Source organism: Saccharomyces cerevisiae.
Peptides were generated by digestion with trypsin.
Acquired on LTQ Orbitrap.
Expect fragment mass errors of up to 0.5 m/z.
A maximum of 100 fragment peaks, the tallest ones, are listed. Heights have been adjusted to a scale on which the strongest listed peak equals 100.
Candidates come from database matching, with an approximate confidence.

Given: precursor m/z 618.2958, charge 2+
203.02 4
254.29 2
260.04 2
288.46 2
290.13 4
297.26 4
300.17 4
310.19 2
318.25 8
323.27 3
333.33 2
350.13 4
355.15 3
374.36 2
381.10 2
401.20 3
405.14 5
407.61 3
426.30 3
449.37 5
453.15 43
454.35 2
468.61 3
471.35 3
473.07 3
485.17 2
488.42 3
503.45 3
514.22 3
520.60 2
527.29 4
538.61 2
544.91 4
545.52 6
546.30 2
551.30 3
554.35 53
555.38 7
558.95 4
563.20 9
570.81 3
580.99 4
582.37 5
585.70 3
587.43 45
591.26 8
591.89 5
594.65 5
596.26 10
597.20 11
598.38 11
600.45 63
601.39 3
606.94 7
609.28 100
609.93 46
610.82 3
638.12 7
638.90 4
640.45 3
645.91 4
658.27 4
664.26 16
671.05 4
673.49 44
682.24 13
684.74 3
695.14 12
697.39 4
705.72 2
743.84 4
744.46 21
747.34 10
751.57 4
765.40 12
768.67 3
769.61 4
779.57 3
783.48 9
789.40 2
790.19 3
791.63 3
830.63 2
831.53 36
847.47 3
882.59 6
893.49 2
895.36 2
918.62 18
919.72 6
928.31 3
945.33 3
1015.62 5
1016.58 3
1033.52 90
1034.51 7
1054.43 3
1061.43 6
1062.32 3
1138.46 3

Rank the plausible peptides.
TTDSSALTYDR[Label:13C(6)], probability 0.98

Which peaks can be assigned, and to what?
290.13 -> a3+, 300.17 -> b3-H2O+, 318.25 -> b3+, 563.20 -> b6+, 609.28 -> precursor-H2O++, 673.49 -> y5+, 744.46 -> y6+, 831.53 -> y7+, 918.62 -> y8+, 919.72 -> y8+ isotope, 1015.62 -> y9-H2O+, 1033.52 -> y9+, 1034.51 -> y9+ isotope

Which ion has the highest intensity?
The signal at m/z 609.28 corresponds to precursor-H2O++, namely the whole peptide after loss of water.

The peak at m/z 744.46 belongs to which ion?
m/z 744.46 corresponds to y6+, i.e. the last 6 residues (ALTYDR), charge 1+.

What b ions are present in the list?
b3 and b6.